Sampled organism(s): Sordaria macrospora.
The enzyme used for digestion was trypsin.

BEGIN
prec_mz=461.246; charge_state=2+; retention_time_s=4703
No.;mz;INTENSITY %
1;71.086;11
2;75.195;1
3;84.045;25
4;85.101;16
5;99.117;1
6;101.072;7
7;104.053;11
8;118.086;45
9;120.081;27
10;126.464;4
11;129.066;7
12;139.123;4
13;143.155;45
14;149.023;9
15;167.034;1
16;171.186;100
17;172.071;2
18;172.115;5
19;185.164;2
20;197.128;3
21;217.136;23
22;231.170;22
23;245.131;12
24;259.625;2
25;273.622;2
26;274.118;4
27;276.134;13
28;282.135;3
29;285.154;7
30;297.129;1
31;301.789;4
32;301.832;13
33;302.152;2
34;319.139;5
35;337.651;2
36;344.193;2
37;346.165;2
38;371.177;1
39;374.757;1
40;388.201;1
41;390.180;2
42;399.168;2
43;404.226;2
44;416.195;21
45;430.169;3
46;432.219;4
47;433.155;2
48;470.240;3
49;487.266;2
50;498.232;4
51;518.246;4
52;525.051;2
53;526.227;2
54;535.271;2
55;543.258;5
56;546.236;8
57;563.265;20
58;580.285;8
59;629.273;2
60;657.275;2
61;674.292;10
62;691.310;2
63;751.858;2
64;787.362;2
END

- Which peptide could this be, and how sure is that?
  MLGNFQLV
Est. probability: 0.99

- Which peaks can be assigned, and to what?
  - 84.05: imm(Q-NH3)
- 101.07: imm(Q)
- 104.05: imm(M)
- 118.09: y1
- 120.08: imm(F)
- 217.14: a2
- 231.17: y2
- 245.13: b2
- 285.15: int(LGN)
- 302.15: b3
- 319.14: int(GNF)
- 388.20: a4
- 399.17: b4-NH3
- 416.20: b4
- 535.27: a5
- 546.24: b5-NH3
- 563.27: b5
- 674.29: b6-NH3

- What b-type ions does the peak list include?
  b2, b3, b4 and b5.

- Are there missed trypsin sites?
  Missed cleavages: none.